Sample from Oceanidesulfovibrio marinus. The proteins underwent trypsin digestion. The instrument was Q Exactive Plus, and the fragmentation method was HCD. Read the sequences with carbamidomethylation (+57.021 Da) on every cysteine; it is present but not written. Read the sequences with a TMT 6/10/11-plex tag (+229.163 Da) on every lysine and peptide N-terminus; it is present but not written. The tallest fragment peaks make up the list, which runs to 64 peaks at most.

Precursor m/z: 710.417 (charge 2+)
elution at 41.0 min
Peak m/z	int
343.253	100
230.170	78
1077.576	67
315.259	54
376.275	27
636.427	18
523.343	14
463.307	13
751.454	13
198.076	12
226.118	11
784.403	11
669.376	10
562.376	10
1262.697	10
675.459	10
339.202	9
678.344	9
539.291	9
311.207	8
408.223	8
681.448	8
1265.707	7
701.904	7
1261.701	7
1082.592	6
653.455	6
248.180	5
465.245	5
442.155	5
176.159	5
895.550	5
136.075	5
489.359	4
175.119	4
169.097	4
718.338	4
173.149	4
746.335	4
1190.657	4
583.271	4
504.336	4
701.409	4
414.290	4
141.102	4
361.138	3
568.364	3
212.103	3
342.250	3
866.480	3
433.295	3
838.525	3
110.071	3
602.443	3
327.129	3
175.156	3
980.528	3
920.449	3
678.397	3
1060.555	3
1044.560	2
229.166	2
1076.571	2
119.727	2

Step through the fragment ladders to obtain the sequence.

The precursor has m/z 710.417 and charge 2+, which gives a neutral mass of 1418.819 Da.

In the y series, reading runs from the C-terminus and begins at water plus a proton (19.018):
y1 376.275: +357.257 = K(+229.16)
y2 523.343: +147.068 = F
y3 636.427: +113.084 = L/I
y4 751.454: +115.027 = D
y5 866.480: +115.026 = D
y6 980.528: +114.048 = N
y7 1077.576: +97.048 = P
Final y -> MH+: 342.25 = L/I with the terminal +229.16

b ions, from the N-terminus, starting at a proton (1.007):
b1 343.253: +342.246 = L/I with the terminal +229.16
b ion 669.376: +326.123 = possibly Y + Y
b ion 784.403: +115.027 = D
b ion 1044.560: +260.157 = a gap that fits F + L/I (order open)
Last b ion to MH+ minus water: 357.26 = K(+229.16)

Result: IPNDDIFK, 1418.818 Da (calculated). The steps do not tell L from I, so the letters chosen there are not shown by the ladders.

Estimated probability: 99%
Explained peaks: 212.10: int PN, 230.17: cleaved tag, 315.26: a1, 327.13: int PND, 343.25: b1, 376.28: y1, 442.16: int PNDD, 523.34: y2, 539.29: y7^2, 636.43: y3, 669.38: b4, 701.41: p-18^2, 701.90: p-17^2, 751.45: y4, 784.40: b5, 866.48: y5, 980.53: y6, 1044.56: b7, 1060.56: y7-17, 1077.58: y7